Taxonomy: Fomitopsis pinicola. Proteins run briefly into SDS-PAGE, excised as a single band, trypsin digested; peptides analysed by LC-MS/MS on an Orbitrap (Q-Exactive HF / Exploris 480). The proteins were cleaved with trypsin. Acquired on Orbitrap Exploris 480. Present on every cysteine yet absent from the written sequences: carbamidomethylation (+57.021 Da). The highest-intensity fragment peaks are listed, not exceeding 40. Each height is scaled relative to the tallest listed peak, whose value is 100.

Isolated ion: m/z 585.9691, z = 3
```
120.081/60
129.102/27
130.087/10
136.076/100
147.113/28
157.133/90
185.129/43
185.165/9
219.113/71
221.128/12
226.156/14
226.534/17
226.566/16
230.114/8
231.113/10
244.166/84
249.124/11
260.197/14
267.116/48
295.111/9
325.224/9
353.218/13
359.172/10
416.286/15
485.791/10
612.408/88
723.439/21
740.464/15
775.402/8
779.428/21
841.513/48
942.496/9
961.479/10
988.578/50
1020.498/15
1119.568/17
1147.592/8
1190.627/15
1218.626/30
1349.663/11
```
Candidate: YMACALLYRGDVVPK
Assignment confidence: 60%
Also possible: something unlisted, probability 40%
Fragment assignments:
y1-H2O	129.102
y1-NH3	130.087
Imm-Y	136.076
y1	147.113
y2-H2O	226.156
y2	244.166
a2	267.116
b2	295.111
y3-H2O	325.224
Probable second peptide in the scan: AIFTQPVGVIK [z=2] - b2 185.129, y2 260.197, y4 416.286, y6 612.408, y7 740.464, y8 841.513, y9 988.578